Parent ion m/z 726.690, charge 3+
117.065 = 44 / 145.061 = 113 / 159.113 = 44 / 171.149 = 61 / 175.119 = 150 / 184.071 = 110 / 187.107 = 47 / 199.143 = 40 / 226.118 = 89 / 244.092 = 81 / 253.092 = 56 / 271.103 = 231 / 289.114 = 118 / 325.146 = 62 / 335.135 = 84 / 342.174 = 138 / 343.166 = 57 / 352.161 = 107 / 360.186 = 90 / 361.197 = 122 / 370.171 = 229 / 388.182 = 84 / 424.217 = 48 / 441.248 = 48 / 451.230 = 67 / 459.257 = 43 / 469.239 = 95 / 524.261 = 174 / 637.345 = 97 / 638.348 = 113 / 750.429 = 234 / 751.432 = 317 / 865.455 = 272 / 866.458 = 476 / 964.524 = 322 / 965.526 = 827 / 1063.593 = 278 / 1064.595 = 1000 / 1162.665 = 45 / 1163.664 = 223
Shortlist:
* NSSELSVMKDDVLEILDDR | tentative
What each peak is: y1 at 175.119 | b2-H2O at 184.071 | b3-H2O at 271.103 | b3 at 289.114
Probably co-isolated: GSGSVVVDLLYWR [z=2] - b2 at 145.061 | y2 at 361.197 | b5 at 388.182 | y3 at 524.261 | y4 at 637.345 | y5 at 750.429 | y6 at 865.455 | y7 at 964.524 | y8 at 1063.593 | y9 at 1162.665

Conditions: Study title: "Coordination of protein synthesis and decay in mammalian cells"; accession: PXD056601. organism=Mus musculus. Protease: trypsin. Fragmentation was carried out by HCD, with Orbitrap Exploris 480 as the instrument.